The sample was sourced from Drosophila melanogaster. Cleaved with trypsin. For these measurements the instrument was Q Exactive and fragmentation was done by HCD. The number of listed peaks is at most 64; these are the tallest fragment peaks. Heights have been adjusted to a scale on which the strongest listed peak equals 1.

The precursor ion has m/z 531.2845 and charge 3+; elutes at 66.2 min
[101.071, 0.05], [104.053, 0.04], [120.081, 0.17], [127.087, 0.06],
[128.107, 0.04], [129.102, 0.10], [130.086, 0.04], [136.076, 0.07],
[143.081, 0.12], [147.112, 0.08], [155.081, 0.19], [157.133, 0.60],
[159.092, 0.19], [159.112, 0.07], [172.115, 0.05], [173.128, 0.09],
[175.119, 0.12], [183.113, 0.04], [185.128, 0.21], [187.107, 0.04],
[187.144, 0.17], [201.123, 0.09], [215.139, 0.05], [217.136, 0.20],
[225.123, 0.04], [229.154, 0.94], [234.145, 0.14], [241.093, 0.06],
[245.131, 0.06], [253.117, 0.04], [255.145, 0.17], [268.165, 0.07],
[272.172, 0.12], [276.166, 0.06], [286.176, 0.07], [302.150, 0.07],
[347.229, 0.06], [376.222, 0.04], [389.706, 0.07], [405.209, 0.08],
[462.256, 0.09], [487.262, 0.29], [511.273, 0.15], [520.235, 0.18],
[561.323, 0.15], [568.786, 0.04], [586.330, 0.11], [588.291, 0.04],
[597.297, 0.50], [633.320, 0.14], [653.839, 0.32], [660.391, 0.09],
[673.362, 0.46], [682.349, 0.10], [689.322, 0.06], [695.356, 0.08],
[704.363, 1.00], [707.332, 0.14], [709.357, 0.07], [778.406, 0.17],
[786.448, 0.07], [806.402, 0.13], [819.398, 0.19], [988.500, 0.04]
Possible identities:
1. ALTLGDNVLSVSQPR with a sodium ion in place of a proton (+21.982 Da); the site is not settled [90%]
What each peak is: [(175.12, "y1"), (272.17, "y2"), (487.26, "y4"), (586.33, "y5"), (673.36, "y6"), (786.45, "y7"), (568.79, "y10++"), (597.30, "y11++"), (653.84, "y12++"), (704.36, "y13++"), (185.13, "b2"), (286.18, "b3"), (707.33, "b7"), (806.40, "b8"), (255.15, "y2-NH3"), (588.29, "y11-H2O++"), (695.36, "y13-H2O++"), (268.17, "b3-H2O"), (689.32, "b7-H2O"), (988.50, "b10-H2O"), (157.13, "a2"), (778.41, "a8"), (159.11, "int(SV-CO)"), (173.13, "int(LS-CO)"), (183.11, "int(LS-H2O)"), (187.11, "int(SV)"), (187.14, "int(LT-CO)"), (201.12, "int(LS)"), (215.14, "int(LT)"), (101.07, "immonium Q")]